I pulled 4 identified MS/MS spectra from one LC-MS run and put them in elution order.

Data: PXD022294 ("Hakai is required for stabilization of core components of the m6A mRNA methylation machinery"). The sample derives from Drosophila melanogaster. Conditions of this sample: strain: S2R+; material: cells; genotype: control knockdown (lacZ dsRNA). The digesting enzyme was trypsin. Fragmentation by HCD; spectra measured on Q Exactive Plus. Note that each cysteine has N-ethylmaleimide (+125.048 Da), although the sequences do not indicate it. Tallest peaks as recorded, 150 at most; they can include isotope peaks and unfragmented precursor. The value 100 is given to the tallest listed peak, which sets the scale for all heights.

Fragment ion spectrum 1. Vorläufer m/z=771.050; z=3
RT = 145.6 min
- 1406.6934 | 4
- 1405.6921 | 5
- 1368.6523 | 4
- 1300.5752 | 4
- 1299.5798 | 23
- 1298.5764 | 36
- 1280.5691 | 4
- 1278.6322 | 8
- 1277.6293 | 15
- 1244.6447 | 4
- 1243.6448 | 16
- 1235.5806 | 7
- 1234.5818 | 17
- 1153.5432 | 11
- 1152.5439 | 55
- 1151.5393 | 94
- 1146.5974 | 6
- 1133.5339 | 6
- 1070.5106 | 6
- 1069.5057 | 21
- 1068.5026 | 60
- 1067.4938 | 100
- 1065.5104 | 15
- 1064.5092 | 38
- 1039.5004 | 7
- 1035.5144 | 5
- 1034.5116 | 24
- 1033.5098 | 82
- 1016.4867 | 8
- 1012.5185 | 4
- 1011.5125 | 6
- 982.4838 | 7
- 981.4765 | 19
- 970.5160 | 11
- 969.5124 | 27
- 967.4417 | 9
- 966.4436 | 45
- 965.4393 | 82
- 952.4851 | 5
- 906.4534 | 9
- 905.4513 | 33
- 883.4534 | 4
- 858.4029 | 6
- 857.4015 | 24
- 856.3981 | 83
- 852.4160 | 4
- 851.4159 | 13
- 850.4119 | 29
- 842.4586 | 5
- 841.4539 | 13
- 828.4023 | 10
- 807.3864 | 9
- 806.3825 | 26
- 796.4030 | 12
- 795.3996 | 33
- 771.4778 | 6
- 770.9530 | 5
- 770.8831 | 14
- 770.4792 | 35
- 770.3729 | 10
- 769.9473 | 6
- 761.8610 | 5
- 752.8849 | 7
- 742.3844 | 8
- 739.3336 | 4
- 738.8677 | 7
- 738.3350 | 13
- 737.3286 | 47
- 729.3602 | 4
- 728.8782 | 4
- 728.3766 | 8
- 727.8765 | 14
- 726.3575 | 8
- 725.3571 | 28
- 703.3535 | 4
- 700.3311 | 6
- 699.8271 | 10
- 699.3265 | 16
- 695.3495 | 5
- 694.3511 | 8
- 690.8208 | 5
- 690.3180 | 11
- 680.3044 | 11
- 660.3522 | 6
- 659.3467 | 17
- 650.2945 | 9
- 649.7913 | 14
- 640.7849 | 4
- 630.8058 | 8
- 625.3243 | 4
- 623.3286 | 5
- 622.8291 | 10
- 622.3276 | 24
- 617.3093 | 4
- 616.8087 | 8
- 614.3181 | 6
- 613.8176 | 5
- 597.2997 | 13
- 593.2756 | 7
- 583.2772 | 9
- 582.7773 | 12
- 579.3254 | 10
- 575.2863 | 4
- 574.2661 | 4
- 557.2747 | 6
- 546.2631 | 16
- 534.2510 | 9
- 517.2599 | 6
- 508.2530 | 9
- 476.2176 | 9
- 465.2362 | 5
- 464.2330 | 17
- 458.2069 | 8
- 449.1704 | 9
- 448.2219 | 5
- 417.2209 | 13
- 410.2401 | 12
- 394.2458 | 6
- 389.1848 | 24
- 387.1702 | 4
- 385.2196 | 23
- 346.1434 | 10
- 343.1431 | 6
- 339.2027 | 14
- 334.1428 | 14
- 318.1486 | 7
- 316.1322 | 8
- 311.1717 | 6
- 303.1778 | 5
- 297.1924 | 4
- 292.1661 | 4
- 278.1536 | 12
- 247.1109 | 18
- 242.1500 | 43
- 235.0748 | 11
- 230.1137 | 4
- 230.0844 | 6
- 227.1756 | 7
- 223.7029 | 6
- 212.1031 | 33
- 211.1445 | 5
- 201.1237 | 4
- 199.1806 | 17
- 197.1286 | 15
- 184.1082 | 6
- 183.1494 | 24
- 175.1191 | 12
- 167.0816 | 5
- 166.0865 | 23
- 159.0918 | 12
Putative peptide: RLDPDQMPNPIQVM(ox)IENQR at M+1
Confidence in the match: 0.99
Close rivals: none close
Modified residues: oxidation on M14
Explained intensity: 42%
Bond coverage: 14 of 18
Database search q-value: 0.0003
Measured neutral mass: 2310.128 Da (M+1 peak)
Order not shown by the fragments: R1-D3, P4-D5, P8-N9
Peak identities:
175.12,y1
184.11,b3-H2O^2
303.18,y2
339.20,PIQ internal
343.14,MPN internal
385.22,b3
417.22,y3
508.25,y8-H2O^2
517.26,y8^2
534.25,b9^2
546.26,y4
574.27,b10-NH3^2
582.78,b10^2
583.28,b10^2 iso1
597.30,b5
613.82,y10-NH3^2
614.32,y10-NH3^2 iso1
622.33,y10^2
622.83,y10^2 iso1
623.33,y10^2 iso2
630.81,b11-NH3^2
659.35,y5
660.35,y5 iso1
703.35,b12^2
725.36,b6
726.36,b6 iso1
727.88,y12^2
728.38,y12^2 iso1
728.88,y12^2 iso2
742.38,y6-CH4SO
752.88,b13^2
806.38,y6
807.39,y6 iso1
828.40,a7
841.45,y7-CH4SO
842.46,y7-CH4SO iso1
856.40,b7
857.40,b7 iso1
858.40,b7 iso2
905.45,y7
906.45,y7 iso1
969.51,y8-CH4SO
970.52,y8-CH4SO iso1
1016.49,y8-NH3
1033.51,y8
1034.51,y8 iso1
1035.51,y8 iso2
1039.50,a9
1067.49,b9
1068.50,b9 iso1
1069.51,b9 iso2
1070.51,b9 iso3
1146.60,y9
1243.64,y10
1244.64,y10 iso1
1277.63,b11
1278.63,b11 iso1
1405.69,b12
1406.69,b12 iso1

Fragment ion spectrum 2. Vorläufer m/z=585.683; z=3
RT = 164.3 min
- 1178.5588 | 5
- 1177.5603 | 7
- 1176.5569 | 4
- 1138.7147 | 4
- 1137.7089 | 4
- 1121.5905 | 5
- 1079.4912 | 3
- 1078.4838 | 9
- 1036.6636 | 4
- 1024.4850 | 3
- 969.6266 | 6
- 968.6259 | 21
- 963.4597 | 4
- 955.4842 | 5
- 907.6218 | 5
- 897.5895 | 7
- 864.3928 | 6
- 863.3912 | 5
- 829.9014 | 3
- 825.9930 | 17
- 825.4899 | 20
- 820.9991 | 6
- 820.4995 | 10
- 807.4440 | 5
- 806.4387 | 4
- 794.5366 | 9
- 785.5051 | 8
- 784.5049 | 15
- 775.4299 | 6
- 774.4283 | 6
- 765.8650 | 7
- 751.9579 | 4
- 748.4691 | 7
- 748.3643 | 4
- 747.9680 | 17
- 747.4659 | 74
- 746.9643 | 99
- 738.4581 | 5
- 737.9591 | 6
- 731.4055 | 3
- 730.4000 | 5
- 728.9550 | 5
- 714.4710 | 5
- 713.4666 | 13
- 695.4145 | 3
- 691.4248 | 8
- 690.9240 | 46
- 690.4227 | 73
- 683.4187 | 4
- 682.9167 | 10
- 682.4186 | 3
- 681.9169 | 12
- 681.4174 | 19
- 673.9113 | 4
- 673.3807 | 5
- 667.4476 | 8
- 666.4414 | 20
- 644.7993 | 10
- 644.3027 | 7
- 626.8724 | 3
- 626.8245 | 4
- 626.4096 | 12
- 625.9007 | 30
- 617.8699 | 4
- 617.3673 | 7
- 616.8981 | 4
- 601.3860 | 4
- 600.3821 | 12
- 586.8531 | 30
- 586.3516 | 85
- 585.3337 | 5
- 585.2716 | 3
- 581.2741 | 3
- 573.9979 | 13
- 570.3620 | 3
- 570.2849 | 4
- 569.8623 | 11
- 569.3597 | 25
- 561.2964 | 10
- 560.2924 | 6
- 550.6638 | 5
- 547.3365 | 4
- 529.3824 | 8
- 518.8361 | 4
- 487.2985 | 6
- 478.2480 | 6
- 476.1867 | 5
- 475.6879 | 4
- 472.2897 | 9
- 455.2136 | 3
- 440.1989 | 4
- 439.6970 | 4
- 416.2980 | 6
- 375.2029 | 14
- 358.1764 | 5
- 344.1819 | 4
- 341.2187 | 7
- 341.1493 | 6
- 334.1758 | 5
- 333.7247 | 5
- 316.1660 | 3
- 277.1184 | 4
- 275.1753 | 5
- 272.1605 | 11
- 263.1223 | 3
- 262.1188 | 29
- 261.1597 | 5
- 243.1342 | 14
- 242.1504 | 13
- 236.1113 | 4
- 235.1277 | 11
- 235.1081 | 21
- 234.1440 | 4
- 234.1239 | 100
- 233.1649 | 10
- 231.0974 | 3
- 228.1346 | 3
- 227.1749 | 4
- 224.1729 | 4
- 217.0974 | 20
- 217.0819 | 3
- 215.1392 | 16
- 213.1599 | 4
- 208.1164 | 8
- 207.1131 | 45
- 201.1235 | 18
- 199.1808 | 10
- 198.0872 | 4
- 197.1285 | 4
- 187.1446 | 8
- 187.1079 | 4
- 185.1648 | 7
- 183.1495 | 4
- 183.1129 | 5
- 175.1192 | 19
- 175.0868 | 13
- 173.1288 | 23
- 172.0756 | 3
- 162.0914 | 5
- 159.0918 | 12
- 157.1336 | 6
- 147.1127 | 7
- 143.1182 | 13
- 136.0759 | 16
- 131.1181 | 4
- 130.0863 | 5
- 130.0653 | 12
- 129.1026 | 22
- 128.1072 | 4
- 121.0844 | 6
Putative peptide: NFLELTELKHILRK at M+1
Confidence in the match: 0.99
Close rivals: none close
Modified residues: none
Explained intensity: 48%
Bond coverage: 12 of 13
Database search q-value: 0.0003
Measured neutral mass: 1754.027 Da (M+1 peak)
Order not shown by the fragments: L12-R13
Peak identities:
129.10,y1-H2O
130.09,y1-NH3
147.11,y1
187.14,LT-CO internal
197.13,LT-H2O internal
199.18,IL-CO internal
215.14,LT internal
227.17,IL internal
231.10,TE internal
233.16,FL-CO internal
234.12,a2
235.13,a2 iso1
243.13,LE internal
261.16,FL internal
262.12,b2
263.12,b2 iso1
333.72,y5^2
344.18,ELT internal
358.18,b3-NH3
375.20,b3
416.30,y3
518.84,y8^2
529.38,y4
547.34,y13^3
569.36,y9^2
569.86,y9^2 iso1
570.36,y9^2 iso2
616.90,y10-H2O^2
625.90,y10^2
666.44,y5
667.45,y5 iso1
681.42,y11-H2O^2
681.92,y11-H2O^2 iso1
682.42,y11-H2O^2 iso2
690.42,y11^2
690.92,y11^2 iso1
691.42,y11^2 iso2
737.96,y12-H2O^2
738.46,y12-H2O^2 iso1
746.96,y12^2
747.47,y12^2 iso1
747.97,y12^2 iso2
748.47,y12^2 iso3
794.54,y6
820.50,y13^2
821.00,y13^2 iso1
907.62,y7
1036.66,y8
1137.71,y9
1138.71,y9 iso1

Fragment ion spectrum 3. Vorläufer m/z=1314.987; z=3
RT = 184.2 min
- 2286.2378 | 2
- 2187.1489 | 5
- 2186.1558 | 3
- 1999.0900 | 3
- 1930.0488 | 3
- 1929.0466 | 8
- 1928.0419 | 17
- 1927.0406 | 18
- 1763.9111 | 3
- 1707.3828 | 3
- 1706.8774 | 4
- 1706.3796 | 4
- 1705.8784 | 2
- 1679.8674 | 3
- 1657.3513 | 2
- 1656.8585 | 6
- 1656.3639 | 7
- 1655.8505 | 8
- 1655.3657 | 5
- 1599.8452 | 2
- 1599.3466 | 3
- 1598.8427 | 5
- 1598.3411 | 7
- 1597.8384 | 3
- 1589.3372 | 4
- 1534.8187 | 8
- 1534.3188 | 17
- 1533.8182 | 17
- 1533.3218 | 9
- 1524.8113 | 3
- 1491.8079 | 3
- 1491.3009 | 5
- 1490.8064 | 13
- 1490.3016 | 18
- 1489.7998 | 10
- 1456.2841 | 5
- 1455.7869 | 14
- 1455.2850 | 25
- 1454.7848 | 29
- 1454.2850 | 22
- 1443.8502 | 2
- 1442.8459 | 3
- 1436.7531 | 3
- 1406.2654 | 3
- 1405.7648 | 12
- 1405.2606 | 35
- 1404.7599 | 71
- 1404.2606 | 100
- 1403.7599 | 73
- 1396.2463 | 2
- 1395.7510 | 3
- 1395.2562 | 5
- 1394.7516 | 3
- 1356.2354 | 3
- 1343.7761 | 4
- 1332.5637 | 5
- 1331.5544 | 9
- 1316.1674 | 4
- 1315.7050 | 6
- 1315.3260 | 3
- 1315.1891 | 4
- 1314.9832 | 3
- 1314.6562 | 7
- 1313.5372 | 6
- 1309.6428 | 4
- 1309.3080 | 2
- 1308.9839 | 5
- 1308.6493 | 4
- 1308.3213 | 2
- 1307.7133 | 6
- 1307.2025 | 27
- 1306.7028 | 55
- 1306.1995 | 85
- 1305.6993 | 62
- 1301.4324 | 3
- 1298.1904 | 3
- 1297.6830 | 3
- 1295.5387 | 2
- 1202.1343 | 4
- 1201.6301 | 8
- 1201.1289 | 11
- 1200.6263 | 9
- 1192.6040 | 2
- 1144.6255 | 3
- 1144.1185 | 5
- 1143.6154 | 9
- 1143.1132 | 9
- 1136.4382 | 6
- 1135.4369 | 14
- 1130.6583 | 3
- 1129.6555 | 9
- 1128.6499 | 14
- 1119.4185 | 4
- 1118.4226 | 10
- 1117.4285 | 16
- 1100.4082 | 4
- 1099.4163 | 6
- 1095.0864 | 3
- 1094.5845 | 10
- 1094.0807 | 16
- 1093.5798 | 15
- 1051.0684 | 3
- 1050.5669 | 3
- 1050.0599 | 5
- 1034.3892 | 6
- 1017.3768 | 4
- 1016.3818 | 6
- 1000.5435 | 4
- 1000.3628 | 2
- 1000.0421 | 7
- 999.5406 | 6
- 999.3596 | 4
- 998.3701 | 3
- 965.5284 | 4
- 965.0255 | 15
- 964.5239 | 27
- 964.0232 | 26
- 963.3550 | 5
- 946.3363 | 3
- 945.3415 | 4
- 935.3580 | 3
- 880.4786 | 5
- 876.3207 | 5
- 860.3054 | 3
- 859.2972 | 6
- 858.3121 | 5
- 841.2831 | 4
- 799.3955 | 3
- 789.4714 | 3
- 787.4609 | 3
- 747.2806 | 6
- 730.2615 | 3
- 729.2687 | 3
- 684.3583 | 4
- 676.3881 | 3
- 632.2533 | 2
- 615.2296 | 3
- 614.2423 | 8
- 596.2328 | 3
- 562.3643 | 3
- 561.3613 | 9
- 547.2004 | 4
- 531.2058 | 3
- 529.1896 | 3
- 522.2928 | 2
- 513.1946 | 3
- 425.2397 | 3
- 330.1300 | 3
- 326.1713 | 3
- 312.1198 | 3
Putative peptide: EAESNTDESATPVPIDVSTAPASNDVSKPLEIDTTLVK at M+2
Confidence in the match: 0.99
Close rivals: none close
Modified residues: none
Explained intensity: 88%
Bond coverage: 21 of 37
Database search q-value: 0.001
Measured neutral mass: 3941.939 Da (M+2 peak)
Order not shown by the fragments: E1-E3, S4-N5, P12-V13, P14-I15, P21-D25, S27-K28, P29-E31, T34-K38
Peak identities:
312.12,b3-H2O
326.17,PID internal
330.13,b3
425.24,VPID internal
513.19,b5-H2O
522.29,PVPID internal
531.21,b5
561.36,y5
562.36,y5 iso1
614.24,b6-H2O
615.23,b6-NH3
632.25,b6
676.39,y6
729.27,b7-H2O
747.28,b7
789.47,y7
858.31,b8-H2O
859.30,b8-NH3
860.31,b8-NH3 iso1
876.32,b8
935.36,a9
945.34,b9-H2O
946.34,b9-H2O iso1
963.36,b9
964.02,y18^2
964.52,y18^2 iso1
965.03,y18^2 iso2
965.53,y18^2 iso3
999.54,y19^2
1000.04,y19^2 iso1
1000.54,y19^2 iso2
1016.38,b10-H2O
1017.38,b10-H2O iso1
1034.39,b10
1050.06,y20^2
1050.57,y20^2 iso1
1051.07,y20^2 iso2
1093.58,y21^2
1094.08,y21^2 iso1
1094.58,y21^2 iso2
1095.09,y21^2 iso3
1117.43,b11-H2O
1118.42,b11-H2O iso1
1119.42,b11-H2O iso2
1128.65,y10
1129.66,y10 iso1
1130.66,y10 iso2
1135.44,b11
1136.44,b11 iso1
1143.11,y22^2
1143.62,y22^2 iso1
1144.12,y22^2 iso2
1144.63,y22^2 iso3
1200.63,y23^2
1201.13,y23^2 iso1
1201.63,y23^2 iso2
1202.13,y23^2 iso3
1305.70,y25^2
1306.20,y25^2 iso1
1306.70,y25^2 iso2
1307.20,y25^2 iso3
1308.32,p-H2O^3
1308.65,p-H2O^3 iso1
1308.98,p-H2O^3 iso2
1309.31,p-H2O^3 iso3
1331.55,b13
1332.56,b13 iso1
1343.78,y12
1394.75,y27-H2O^2
1395.26,y27-NH3^2
1395.75,y27-NH3^2 iso1
1396.25,y27-NH3^2 iso2
1403.76,y27^2
1404.26,y27^2 iso1
1404.76,y27^2 iso2
1405.26,y27^2 iso3
1442.85,y13
1443.85,y13 iso1
1454.29,y28^2
1454.78,y28^2 iso1
1455.29,y28^2 iso2
1455.79,y28^2 iso3
1489.80,y29^2
1490.30,y29^2 iso1
1490.81,y29^2 iso2
1491.30,y29^2 iso3
1524.81,y30-NH3^2
1533.32,y30^2
1533.82,y30^2 iso1
1534.32,y30^2 iso2
1534.82,y30^2 iso3
1589.34,y31-NH3^2
1597.84,y31^2
1598.34,y31^2 iso1
1598.84,y31^2 iso2
1599.35,y31^2 iso3
1655.37,y32^2
1705.88,y33^2
1706.38,y33^2 iso1
1706.88,y33^2 iso2
1707.38,y33^2 iso3
1927.04,y18
1928.04,y18 iso1
1929.05,y18 iso2
1930.05,y18 iso3
2186.16,y21
2187.15,y21 iso1

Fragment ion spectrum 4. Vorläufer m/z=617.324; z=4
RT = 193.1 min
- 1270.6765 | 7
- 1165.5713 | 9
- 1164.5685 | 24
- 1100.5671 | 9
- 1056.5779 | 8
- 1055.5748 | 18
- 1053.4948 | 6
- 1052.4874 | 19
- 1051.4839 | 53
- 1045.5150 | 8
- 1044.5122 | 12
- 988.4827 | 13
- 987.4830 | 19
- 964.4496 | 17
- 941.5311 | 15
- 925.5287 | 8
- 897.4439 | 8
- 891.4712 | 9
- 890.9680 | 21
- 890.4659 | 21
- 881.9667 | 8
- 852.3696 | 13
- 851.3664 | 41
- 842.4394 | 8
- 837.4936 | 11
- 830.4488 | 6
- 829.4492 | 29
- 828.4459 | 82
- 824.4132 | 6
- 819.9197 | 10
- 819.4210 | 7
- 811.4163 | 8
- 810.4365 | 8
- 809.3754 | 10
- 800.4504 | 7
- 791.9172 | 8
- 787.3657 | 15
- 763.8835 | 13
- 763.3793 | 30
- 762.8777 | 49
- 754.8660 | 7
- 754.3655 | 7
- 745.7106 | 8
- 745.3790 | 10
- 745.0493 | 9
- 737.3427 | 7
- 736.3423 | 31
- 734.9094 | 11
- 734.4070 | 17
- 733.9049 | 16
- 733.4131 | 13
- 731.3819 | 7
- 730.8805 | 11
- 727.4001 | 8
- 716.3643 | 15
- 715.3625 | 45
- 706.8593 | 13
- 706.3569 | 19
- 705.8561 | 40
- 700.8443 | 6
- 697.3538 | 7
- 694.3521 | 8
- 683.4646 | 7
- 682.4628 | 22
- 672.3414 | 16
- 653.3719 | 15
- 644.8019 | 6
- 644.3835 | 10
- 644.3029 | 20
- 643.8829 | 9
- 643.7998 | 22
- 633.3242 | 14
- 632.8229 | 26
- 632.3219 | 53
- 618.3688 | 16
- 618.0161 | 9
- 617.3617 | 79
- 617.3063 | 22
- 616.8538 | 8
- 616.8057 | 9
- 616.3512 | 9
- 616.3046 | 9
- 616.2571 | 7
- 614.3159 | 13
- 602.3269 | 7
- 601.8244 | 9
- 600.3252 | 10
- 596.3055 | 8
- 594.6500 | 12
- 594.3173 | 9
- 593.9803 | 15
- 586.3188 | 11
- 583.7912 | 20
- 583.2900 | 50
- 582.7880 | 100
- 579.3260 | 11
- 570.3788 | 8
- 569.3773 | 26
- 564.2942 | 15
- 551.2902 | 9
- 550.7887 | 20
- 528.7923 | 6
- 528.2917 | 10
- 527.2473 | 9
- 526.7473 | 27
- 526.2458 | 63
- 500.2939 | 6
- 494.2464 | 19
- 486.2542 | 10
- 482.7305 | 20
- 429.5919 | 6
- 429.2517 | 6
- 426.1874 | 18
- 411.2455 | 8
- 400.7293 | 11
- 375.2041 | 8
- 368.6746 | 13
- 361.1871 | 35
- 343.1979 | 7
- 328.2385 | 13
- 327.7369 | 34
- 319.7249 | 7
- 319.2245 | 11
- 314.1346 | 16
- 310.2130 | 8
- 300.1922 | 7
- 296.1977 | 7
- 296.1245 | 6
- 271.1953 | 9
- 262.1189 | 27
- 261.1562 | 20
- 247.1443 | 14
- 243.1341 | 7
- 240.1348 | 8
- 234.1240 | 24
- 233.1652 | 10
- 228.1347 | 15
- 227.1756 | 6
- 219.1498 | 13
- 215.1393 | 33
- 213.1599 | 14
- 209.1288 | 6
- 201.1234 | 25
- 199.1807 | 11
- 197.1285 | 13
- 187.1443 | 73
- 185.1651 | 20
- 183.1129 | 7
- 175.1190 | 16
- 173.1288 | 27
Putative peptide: TLQKDEIINFVISIDGDNM(ox)RK at M+1
Confidence in the match: 0.99
Close rivals: none close
Modified residues: oxidation on M19
Explained intensity: 67%
Bond coverage: 14 of 20
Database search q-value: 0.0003
Measured neutral mass: 2465.267 Da (M+1 peak)
Order not shown by the fragments: T1-L2, K4-D5, G16-D17, N18-K21
Peak identities:
173.13,IS-CO internal
183.11,IS-H2O internal
185.17,VI-CO internal
187.14,a2
197.13,b2-H2O
199.18,II-CO internal
201.12,IS internal
213.16,VI internal
215.14,b2
219.15,FV-CO internal
227.18,II internal
228.13,IN internal
234.12,NF-CO internal
243.13,EI internal
247.14,FV internal
262.12,NF internal
300.19,VIS internal
343.20,b3
361.19,NFV internal
368.67,y6^2
375.20,INF internal
426.19,y7^2
482.73,y8^2
486.25,KDEI internal
494.25,y9-CH4SO^2
500.29,y4-CH4SO
526.25,y9^2
526.75,y9^2 iso1
527.25,y9^2 iso2
528.29,b9^2
528.79,b9^2 iso1
550.79,y10-CH4SO^2
551.29,y10-CH4SO^2 iso1
564.29,y4
582.79,y10^2
583.29,y10^2 iso1
583.79,y10^2 iso2
586.32,b5
600.33,y11-CH4SO^2
601.82,b10^2
602.33,b10^2 iso1
632.32,y11^2
632.82,y11^2 iso1
633.32,y11^2 iso2
672.34,y6-CH4SO
697.35,b6-H2O
705.86,y12^2
706.36,y12^2 iso1
706.86,y12^2 iso2
715.36,b6
716.36,b6 iso1
730.88,y13-CH4SO^2
731.38,y13-CH4SO^2 iso1
736.34,y6
737.34,y6 iso1
754.37,y13-NH3^2
754.87,y13-NH3^2 iso1
762.88,y13^2
763.38,y13^2 iso1
763.88,y13^2 iso2
787.37,y7-CH4SO
800.45,a7
810.44,b7-H2O
811.42,b7-NH3
819.42,y14^2
819.92,y14^2 iso1
828.45,b7
829.45,b7 iso1
830.45,b7 iso2
851.37,y7
852.37,y7 iso1
941.53,b8
964.45,y8
987.48,y9-CH4SO
988.48,y9-CH4SO iso1
1051.48,y9
1052.49,y9 iso1
1053.49,y9 iso2
1055.57,b9
1056.58,b9 iso1
1100.57,y10-CH4SO
1164.57,y10
1165.57,y10 iso1